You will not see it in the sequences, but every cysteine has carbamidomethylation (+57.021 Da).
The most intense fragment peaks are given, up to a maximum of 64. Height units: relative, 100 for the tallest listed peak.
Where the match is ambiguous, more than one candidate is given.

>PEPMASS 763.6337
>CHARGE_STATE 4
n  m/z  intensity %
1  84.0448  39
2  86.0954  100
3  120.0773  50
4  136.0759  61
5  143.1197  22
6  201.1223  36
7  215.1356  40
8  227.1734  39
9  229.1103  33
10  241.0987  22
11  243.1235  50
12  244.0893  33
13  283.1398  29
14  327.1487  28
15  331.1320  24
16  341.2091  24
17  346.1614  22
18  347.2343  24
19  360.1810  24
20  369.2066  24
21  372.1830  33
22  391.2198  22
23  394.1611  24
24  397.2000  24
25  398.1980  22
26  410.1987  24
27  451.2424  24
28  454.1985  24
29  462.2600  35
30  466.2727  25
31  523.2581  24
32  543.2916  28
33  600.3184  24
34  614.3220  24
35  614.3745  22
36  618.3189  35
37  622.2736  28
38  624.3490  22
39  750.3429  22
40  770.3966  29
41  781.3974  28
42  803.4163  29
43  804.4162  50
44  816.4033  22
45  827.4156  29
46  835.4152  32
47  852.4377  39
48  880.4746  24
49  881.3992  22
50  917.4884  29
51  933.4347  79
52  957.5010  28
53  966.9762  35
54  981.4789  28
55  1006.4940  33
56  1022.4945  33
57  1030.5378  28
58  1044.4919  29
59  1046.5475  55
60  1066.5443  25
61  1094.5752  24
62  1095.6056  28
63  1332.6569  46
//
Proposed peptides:
1. IEEYSQQLEGLTNDVHTLEAYGVDSLK (good)
Calculated mass: 3050.4720 Da
Precursor mass error: +11.0 ppm
Cleavages seen: 10 of 26
Source protein: Sacsin (SACS, Q9NZJ4)
Location: 4509-4535
Neutral mass: 3050.506 Da
Order not fixed by the main ion series: I1-E3, Y4-S5, Q7-V15, H16-T17, Y21-V23, S25-K27
Fragment assignments:
347.2343: y3
462.2600: y4
781.3974: y7
852.4377: y8
981.4789: y9
1094.5752: y10
1332.6569: y12
372.1830: b3
622.2736: b5
750.3429: b6
835.4152: y8-NH3
957.5010: y18-H2O(2+)
1022.4945: y19-NH3(2+)
215.1356: a2
84.0448: imm. E-H2O
86.0954: imm. L/I
136.0759: imm. Y

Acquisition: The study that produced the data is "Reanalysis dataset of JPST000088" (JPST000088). Species of origin: Homo sapiens. The proteins underwent trypsin digestion. Acquisition instrument: TripleTOF 5600.